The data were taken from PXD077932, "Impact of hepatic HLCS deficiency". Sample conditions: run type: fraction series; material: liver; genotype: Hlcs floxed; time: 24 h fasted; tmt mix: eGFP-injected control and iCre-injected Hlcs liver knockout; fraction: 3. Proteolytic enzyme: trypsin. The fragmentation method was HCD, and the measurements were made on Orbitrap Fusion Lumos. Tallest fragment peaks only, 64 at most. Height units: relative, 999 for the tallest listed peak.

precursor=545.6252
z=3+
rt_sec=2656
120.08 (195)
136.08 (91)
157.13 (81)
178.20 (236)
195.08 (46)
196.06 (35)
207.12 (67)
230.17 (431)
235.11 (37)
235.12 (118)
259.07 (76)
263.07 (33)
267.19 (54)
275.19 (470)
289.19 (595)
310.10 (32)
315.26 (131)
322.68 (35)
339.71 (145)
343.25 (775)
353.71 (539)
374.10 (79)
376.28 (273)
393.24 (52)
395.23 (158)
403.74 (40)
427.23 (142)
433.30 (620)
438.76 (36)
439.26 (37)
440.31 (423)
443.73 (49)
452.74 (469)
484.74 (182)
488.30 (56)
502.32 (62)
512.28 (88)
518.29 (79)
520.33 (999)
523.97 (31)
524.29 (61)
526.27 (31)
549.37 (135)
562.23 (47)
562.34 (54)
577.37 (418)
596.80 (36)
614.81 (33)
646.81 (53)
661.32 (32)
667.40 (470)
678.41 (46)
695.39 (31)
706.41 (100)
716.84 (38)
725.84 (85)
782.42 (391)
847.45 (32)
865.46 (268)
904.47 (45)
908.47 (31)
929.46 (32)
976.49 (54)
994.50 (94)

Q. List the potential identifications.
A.
- (tmt)-LPHEM(ox)DFSGK(tmt) (prob. 99%)

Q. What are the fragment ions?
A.
120.08  immonium F
207.12  int PH-28
230.17  whole tag
235.11  int FS
235.12  int PH
263.07  int M(ox)D
289.19  b3(2+)
315.26  a1
343.25  b1
353.71  b4(2+)
376.28  y1
427.23  b5(2+)
433.30  y2
440.31  b2
484.74  b6(2+)
502.32  y3-18
520.33  y3
524.29  parent-64(3+)
549.37  a3
577.37  b3
614.81  y9-64(2+)
646.81  y9(2+)
667.40  y4
678.41  a4
706.41  b4
782.42  y5
865.46  y6-64
904.47  b6-64
929.46  y6
994.50  y7-64

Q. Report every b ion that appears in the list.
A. b1, b2, b3, b4, b5 and b6.